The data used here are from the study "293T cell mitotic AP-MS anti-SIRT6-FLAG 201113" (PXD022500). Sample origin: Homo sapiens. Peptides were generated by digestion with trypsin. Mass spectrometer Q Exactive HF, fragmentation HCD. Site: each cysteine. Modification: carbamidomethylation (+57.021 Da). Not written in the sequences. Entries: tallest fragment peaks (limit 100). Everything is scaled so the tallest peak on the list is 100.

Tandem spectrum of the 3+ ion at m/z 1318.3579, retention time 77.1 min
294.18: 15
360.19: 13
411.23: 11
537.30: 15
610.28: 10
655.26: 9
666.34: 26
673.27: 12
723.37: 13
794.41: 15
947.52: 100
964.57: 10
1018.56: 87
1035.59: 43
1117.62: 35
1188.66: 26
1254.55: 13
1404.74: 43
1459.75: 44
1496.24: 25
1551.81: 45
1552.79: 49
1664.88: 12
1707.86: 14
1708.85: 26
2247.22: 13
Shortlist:
1. LKPYVSYLAPESEETPLTAAQLFSEAVAPAIEKDFK (90%)
Mods: none | Molecular formula: C183H282N40O57 | Calculated mass: 3952.0398 Da | Cleavages seen: 13 of 35 | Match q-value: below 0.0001 | Protein match: Large ribosomal subunit protein mL41 (MRPL41, Q8IXM3) | Measured neutral mass: 3952.052 Da
Assigned peaks: 294.18: y2, 360.19: internal PYV, 411.23: internal LAPE, 537.30: y4, 666.34: y5, 673.27: internal PESEET, 723.37: internal PYVSYL, 947.52: y8, 964.57: b8, 1018.56: y9, 1035.59: b9, 1117.62: y10, 1188.66: y11, 1404.74: y13, 1459.75: y27^2, 1551.81: y14, 1664.88: y15, 1707.86: b15, 1708.85: b32^2